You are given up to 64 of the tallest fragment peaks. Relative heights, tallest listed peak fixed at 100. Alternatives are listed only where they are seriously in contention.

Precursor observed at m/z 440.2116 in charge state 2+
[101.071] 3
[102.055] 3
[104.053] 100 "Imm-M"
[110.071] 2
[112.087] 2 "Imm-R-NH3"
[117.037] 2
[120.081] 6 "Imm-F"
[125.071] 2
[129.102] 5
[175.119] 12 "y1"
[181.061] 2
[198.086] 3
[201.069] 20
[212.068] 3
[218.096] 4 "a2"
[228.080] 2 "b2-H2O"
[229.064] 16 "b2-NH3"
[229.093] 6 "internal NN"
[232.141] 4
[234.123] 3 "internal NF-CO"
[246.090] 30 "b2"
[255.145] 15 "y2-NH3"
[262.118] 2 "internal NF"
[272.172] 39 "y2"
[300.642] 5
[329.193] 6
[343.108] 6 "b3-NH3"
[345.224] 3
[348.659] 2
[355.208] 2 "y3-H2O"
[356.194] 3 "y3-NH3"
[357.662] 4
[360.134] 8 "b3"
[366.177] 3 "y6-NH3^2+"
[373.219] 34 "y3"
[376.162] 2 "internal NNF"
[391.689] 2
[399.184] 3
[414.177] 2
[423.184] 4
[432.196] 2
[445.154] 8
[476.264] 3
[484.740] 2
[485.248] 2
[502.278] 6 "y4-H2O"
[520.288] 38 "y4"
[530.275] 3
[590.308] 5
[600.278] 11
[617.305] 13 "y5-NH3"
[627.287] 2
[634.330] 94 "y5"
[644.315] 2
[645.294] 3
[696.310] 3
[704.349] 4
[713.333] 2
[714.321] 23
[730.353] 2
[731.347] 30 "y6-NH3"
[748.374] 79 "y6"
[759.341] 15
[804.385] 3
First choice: MNNFTPR - 99%
Mods: none; Calculated monoisotopic mass: 878.4069 Da; Error: +2.0 ppm; Backbone bonds with an ion: 6 of 6; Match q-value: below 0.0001; From protein: ATPase AAA-2 domain protein (Amuc_0059, B2ULB6); Protein's organism: Akkermansia muciniphila

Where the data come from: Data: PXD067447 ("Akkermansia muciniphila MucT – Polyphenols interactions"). The sample was prepared from Akkermansia muciniphila ATCC BAA-835. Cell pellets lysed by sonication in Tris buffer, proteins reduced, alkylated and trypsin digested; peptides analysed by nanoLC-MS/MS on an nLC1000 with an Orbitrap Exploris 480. The sample: strain: MucT (ATCC BAA-835); material: cells; medium: basal medium; treatment: vehicle control; time: 21 h. The proteins underwent trypsin digestion. The instrument in this experiment was Orbitrap Exploris 480; ions were fragmented by HCD.